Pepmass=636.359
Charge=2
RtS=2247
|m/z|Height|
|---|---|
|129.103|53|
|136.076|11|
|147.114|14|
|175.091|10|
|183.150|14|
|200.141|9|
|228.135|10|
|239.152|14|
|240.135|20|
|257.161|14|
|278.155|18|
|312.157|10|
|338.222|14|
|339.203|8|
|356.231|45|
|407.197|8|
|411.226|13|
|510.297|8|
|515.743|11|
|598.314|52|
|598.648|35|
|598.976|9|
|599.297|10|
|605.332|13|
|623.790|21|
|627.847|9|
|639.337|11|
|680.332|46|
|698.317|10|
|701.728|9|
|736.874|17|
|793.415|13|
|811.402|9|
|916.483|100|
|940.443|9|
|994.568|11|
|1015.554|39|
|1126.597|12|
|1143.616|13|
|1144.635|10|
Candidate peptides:
1) KQVPVDVVEMK	0.99
PTMs: none | Elemental formula: C56H98N14O17S | Explained intensity: 61% | Bonds covered: 7 of 10 | Protein match: Eukaryotic translation initiation factor 3 subunit B (EIF3B, P55884)
Annotation: y(1)-H2O 129.103 | y(1) 147.114 | internal QV-CO 200.141 | internal QV 228.135 | b(2)-H2O 239.152 | b(2)-NH3 240.135 | b(2) 257.161 | y(2) 278.155 | internal PVD 312.157 | b(3)-H2O 338.222 | b(3)-NH3 339.203 | b(3) 356.231 | y(3) 407.197 | internal VPVD 411.226 | internal PVDVV 510.297 | y(5) 605.332 | parent-NH3 2+ 627.847 | internal PVDVVE 639.337 | y(8) 916.483 | b(9) 994.568 | y(9) 1015.554 | y(10)-NH3 1126.597 | y(10) 1143.616

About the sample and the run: The specimen is from Homo sapiens. Peptide fragmentation: HCD.